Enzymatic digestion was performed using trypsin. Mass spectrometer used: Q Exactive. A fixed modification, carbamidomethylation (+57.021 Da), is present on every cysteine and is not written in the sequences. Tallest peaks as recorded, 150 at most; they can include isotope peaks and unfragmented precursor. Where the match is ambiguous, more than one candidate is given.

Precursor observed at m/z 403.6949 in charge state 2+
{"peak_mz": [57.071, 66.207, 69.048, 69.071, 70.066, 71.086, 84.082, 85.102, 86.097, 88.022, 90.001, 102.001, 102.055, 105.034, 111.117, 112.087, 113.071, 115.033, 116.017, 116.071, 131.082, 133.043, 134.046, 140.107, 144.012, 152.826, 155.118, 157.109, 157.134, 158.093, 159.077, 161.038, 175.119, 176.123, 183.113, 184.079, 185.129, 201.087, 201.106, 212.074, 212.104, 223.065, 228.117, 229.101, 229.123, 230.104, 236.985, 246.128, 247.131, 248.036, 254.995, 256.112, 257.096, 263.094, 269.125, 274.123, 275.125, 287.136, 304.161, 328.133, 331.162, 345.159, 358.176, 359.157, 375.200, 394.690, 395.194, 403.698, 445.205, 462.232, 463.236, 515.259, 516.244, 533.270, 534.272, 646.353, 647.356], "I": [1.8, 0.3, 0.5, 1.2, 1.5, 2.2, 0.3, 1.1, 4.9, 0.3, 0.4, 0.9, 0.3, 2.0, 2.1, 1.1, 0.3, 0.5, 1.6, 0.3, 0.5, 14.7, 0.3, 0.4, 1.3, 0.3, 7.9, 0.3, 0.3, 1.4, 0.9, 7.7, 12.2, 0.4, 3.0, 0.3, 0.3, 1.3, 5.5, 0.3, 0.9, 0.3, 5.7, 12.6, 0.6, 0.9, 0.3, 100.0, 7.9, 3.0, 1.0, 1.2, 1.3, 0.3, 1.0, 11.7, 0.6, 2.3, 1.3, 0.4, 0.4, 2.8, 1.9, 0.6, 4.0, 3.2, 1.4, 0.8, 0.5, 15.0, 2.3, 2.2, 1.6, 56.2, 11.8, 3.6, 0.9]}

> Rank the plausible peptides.
CIASAER
Conf.: 99%

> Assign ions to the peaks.
imm L/I 86.097 | imm E 102.055 | imm R-NH3 112.087 | internal AS-CO 131.082 | a1 133.043 | a1 iso1 134.046 | y1-H2O 157.109 | internal IA-CO 157.134 | y1-NH3 158.093 | internal AS 159.077 | y1 175.119 | y1 iso1 176.123 | internal IA 185.129 | internal AE 201.087 | a2 246.128 | a2 iso1 247.131 | b2-H2O 256.112 | b2 274.123 | b2 iso1 275.125 | y2-NH3 287.136 | y2 304.161 | b3 345.159 | y3-NH3 358.176 | internal ASAE 359.157 | y3 375.200 | parent-H2O++ 394.690 | parent-H2O++ iso1 395.194 | parent++ 403.698 | y4-NH3 445.205 | y4 462.232 | y4 iso1 463.236 | y5-H2O 515.259 | y5-NH3 516.244 | y5 533.270 | y5 iso1 534.272 | y6 646.353 | y6 iso1 647.356